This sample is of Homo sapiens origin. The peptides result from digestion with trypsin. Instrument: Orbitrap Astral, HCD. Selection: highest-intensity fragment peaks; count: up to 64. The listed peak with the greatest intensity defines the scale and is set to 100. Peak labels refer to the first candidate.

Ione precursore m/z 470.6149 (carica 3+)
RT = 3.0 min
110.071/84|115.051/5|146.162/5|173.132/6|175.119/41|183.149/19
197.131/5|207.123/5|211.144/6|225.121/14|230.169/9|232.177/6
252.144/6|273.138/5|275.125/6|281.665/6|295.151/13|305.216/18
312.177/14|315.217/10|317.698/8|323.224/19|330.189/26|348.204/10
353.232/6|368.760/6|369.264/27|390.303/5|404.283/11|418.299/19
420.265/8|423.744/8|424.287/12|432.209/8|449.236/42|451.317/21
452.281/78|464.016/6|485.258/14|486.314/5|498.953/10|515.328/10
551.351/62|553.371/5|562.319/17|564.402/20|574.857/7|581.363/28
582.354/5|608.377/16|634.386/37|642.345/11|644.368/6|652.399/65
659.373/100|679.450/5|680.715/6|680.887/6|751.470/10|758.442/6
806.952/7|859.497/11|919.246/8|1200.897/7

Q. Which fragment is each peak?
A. 175.119 is y1; 312.177 is y2; 449.236 is y3; 225.121 is y3++; 562.319 is y4; 281.665 is y4++; 659.373 is y5; 330.189 is y5++; 758.442 is y6; 859.497 is y7; 452.281 is b1; 551.351 is b2; 652.399 is b3; 751.470 is b4; 295.151 is y2-NH3; 432.209 is y3-NH3; 642.345 is y5-NH3; 634.386 is b3-H2O; 424.287 is a1; 183.149 is internal PL-CO; 211.144 is internal PL; 275.125 is internal HH; 348.204 is internal PLH; 485.258 is internal PLHH; 110.071 is imm H; 305.216 is whole tag

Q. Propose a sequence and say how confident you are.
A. [TMTpro]-FVTVPLHHR (prob. 0.99)